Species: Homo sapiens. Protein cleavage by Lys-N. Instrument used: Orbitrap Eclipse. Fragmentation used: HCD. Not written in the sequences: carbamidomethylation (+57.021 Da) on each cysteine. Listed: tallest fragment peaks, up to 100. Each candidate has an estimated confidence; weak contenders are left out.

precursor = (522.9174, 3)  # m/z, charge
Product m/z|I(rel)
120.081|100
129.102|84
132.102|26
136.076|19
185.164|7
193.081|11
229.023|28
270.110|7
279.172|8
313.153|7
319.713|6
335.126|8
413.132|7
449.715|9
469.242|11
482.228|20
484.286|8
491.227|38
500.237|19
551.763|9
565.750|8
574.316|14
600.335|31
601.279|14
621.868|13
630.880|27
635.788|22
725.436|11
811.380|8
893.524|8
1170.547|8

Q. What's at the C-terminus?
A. That is leucine or isoleucine (L/I).

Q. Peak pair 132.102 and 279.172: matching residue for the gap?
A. The peaks are 147.070 apart, matching phenylalanine (F) with residue mass 147.068.

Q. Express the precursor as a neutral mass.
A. Taking the proton mass 1.00728 off the m/z and then multiplying by 3 gives 1565.730 Da.

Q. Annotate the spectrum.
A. 132.10 is y1+; 279.17 is y2+; 811.38 is b8+; 449.72 is b9++; 500.24 is b10++; 565.75 is b11++; 601.28 is b12++; 120.08 is b3-H2O++; 491.23 is b10-H2O++; 635.79 is b13-H2O++

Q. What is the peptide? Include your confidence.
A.
#1 KGACASHVSTMASFL (confidence 99%)

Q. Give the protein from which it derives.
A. Drebrin-like protein (DBNL, Q9UJU6), residues 94 to 108.

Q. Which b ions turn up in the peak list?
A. b8, b9, b10, b11 and b12.